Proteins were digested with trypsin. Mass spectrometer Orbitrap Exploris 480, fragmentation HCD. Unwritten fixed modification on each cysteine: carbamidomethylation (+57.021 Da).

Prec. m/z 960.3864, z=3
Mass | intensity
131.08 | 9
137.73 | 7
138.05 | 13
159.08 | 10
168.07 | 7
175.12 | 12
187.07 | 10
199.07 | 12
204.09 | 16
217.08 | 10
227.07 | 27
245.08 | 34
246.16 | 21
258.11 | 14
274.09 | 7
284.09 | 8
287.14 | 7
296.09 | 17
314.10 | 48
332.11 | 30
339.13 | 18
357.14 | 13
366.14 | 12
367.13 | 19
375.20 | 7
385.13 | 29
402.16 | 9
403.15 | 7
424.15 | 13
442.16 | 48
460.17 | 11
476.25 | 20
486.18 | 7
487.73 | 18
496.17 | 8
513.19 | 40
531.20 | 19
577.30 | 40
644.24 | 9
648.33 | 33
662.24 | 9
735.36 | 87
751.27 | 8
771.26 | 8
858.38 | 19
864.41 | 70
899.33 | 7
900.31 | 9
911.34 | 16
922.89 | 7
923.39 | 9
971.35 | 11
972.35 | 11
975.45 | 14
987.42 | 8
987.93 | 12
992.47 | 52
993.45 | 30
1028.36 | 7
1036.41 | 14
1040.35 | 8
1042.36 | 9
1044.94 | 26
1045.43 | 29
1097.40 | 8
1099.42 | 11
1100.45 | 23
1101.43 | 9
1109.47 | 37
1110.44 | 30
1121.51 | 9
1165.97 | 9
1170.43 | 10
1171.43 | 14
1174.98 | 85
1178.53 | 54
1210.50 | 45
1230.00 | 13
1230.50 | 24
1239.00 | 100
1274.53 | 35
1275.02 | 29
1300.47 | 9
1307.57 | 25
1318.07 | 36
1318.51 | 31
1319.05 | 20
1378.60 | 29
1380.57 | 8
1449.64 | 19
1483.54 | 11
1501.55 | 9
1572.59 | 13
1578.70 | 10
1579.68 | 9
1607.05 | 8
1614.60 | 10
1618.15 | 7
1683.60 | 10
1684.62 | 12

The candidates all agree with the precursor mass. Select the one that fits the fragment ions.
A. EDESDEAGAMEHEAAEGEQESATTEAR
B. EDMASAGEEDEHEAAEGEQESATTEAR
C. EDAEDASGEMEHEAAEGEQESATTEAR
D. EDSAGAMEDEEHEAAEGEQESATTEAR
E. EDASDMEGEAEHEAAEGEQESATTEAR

D (EDSAGAMEDEEHEAAEGEQESATTEAR). Tally of matched b and y ions: 21 for A, 24 for B, 21 for C, 33 for D and 23 for E.

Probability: 0.99
Labelled peaks: 131.08 is internal SA-CO; 159.08 is internal SA; 175.12 is y1; 187.07 is internal EG; 217.08 is a2; 227.07 is b2-H2O; 245.08 is b2; 246.16 is y2; 258.11 is internal EQ; 287.14 is internal SAGA; 314.10 is b3-H2O; 332.11 is b3; 375.20 is y3; 385.13 is b4-H2O; 403.15 is b4; 442.16 is b5-H2O; 460.17 is b5; 476.25 is y4; 487.73 is y9-H2O²⁺; 513.19 is b6-H2O; 531.20 is b6; 577.30 is y5; 644.24 is b7-H2O; 648.33 is y6; 662.24 is b7; 735.36 is y7; 751.27 is b14²⁺; 858.38 is y16²⁺; 864.41 is y8; 922.89 is y17²⁺; 923.39 is y17²⁺+i; 975.45 is y9-NH3; 987.42 is y18²⁺; 992.47 is y9; 1036.41 is y19-NH3²⁺; 1044.94 is y19²⁺; 1100.45 is y20-H2O²⁺; 1109.47 is y20²⁺; 1121.51 is y10; 1165.97 is y21-H2O²⁺; 1174.98 is y21²⁺; 1178.53 is y11; 1210.50 is y22²⁺; 1230.00 is y23-H2O²⁺; 1230.50 is y23-NH3²⁺; 1239.00 is y23²⁺; 1274.53 is y24²⁺; 1307.57 is y12; 1378.60 is y13; 1449.64 is y14; 1483.54 is b14-H2O; 1501.55 is b14; 1572.59 is b15; 1578.70 is y15; 1683.60 is b16-H2O